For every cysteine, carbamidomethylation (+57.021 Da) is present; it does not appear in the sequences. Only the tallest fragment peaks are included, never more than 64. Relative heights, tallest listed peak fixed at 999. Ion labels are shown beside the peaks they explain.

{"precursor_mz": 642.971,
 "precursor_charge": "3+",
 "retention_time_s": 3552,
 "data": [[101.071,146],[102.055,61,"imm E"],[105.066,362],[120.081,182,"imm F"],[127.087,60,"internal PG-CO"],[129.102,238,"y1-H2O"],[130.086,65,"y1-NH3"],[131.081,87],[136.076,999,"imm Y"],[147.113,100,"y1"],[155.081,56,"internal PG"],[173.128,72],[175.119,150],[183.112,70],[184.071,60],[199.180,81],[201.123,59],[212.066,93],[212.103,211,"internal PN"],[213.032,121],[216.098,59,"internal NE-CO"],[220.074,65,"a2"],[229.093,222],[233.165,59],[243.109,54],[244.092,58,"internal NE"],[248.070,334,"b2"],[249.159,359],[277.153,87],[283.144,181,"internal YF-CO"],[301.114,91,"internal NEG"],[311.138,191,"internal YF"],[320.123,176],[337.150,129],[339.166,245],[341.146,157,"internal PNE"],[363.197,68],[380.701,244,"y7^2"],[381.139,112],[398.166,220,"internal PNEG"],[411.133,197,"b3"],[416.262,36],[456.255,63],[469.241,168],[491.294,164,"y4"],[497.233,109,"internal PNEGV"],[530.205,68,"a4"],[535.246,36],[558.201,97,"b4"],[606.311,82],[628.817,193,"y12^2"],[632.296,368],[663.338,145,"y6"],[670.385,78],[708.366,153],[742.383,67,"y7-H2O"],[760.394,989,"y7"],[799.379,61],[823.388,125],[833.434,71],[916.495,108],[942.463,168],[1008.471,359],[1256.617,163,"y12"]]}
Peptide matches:
1. SCYFIPNEGVPGDSTRK (near certain, 99%)
PTMs: only the fixed ones | Formula: C83H127N23O28S | Share of listed intensity explained: 55% | Cleavages seen: 8 of 16 | Protein: Beta-microseminoprotein (MSMB, P08118) | Position in protein: 21-37 | Observed mass: 1925.891 Da | Peptide ends: one end was not made by the enzyme | Residues whose order the peaks leave open: S1-C2, P6-V10, G12-D13, S14-R16

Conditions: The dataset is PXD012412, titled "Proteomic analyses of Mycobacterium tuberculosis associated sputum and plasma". The study's record names Mycobacterium tuberculosis and Homo sapiens. Sample details: extract: FASP tryptic digest. Enzyme: trypsin. Precursors were fragmented using HCD; instrument: Q Exactive.